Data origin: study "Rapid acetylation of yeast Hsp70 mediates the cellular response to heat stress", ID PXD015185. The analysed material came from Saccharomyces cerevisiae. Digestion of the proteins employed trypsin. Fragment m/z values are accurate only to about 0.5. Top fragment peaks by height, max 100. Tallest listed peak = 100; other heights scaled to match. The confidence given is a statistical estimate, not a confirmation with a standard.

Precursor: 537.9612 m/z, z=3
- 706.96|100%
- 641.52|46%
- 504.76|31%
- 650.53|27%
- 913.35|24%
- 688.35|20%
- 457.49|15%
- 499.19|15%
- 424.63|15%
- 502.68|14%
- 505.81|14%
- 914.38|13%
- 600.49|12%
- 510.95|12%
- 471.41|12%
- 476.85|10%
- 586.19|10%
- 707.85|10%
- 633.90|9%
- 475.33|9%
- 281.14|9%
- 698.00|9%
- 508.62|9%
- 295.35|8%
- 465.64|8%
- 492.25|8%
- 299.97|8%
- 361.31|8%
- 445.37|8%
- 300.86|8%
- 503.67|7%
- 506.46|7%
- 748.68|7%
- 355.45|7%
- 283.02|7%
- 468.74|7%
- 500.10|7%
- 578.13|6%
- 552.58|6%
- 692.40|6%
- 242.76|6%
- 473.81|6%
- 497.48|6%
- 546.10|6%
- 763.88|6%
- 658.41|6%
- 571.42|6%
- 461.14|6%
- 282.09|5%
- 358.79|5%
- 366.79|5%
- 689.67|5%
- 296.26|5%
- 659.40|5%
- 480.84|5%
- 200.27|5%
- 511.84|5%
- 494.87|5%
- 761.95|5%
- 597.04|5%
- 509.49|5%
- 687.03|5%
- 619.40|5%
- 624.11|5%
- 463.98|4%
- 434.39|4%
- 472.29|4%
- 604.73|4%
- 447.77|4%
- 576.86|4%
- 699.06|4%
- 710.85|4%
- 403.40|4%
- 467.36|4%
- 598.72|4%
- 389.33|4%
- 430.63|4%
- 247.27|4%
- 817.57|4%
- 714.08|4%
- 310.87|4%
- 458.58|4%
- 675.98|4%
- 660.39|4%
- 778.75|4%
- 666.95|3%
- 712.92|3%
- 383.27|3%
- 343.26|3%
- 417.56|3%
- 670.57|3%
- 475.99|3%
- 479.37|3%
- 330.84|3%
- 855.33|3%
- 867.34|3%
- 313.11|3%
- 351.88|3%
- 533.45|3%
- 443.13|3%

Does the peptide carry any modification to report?
The answer is no.

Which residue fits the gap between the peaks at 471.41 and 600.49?
Between the peaks lies a gap of 129.08, matching glutamate (E), for which the residue mass is 129.04.

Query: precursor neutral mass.
1610.862 Da, where the mass equals 3 times (m/z − 1.00728).

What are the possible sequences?
* AKIEEKPESEPAKR - 0.98

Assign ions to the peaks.
b2 at 200.27; b3-H2O at 295.35; y8²⁺ at 457.49; y4 at 471.41; y4 13C at 472.29; y10²⁺ at 586.19; y5 at 600.49; y11-H2O²⁺ at 641.52; y11²⁺ at 650.53; y12-H2O²⁺ at 698.00; y12²⁺ at 706.96

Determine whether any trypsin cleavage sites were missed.
2 missed, following K2 and K13.

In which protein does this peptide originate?
Poly(A) RNA polymerase protein 2 (PAP2, P53632), residues 547 to 560.